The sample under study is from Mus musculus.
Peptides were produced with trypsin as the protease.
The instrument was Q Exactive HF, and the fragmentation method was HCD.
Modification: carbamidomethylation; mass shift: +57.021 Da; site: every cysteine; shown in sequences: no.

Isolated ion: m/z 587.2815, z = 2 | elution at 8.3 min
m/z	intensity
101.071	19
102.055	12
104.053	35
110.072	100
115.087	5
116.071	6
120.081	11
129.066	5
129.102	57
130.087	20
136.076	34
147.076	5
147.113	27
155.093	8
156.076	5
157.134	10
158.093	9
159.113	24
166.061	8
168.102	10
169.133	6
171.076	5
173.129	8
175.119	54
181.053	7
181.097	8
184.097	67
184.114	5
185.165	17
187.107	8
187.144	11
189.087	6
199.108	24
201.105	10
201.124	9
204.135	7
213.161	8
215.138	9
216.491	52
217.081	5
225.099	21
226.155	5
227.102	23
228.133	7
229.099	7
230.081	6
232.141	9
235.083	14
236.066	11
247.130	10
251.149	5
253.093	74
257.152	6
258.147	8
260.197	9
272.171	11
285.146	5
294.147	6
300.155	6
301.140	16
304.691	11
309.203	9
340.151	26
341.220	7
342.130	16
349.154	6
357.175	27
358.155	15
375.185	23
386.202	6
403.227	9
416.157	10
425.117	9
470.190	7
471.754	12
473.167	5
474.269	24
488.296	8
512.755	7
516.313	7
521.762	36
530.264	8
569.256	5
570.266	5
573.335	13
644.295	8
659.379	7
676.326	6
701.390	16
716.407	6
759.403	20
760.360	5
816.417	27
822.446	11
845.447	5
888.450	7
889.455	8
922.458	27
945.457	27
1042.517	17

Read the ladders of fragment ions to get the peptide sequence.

Precursor: m/z 587.2815; charge: 2+; neutral mass: 1172.548 Da.

For the y series, read from the C-terminus and start from water plus a proton (19.018):
y1 175.119: +156.101 = R
y ion 403.227: +228.108 = possibly D + L/I, or E + V, or M + P
y ion 474.269: +71.042 = A
y ion 573.335: +99.066 = V
y ion 701.390: +128.055 = Q
y ion 816.417: +115.027 = D
y ion 945.457: +129.040 = E
y ion 1042.517: +97.060 = P
Delta (MH+ - last y): 131.04 = M

b ions read from the N-terminal end; the starting point is a proton (1.007):
b2 229.099: +228.092 = possibly D + L/I, or E + V, or M + P, or N + N
b4 473.167: +244.068 = possibly D + E

Sequence with mass gaps: MPEDQVA[gap 228.108]R.

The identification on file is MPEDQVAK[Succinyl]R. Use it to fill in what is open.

K[Succinyl] accounts for the 228.108 gap (calc. 228.111).
The whole peptide comes to 1172.550 Da, against 1172.548 measured.

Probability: 99%
Marked peaks: 175.119 [y1] | 403.227 [y2] | 474.269 [y3] | 573.335 [y4] | 701.390 [y5] | 816.417 [y6] | 945.457 [y7] | 1042.517 [y8] | 521.762 [y8^2] | 229.099 [b2] | 473.167 [b4] | 158.093 [y1-NH3] | 386.202 [y2-NH3] | 512.755 [y8-H2O^2] | 201.105 [a2] | 342.130 [int. PED] | 569.256 [int. PEDQV] | 101.071 [imm Q] | 102.055 [imm E] | 104.053 [imm M]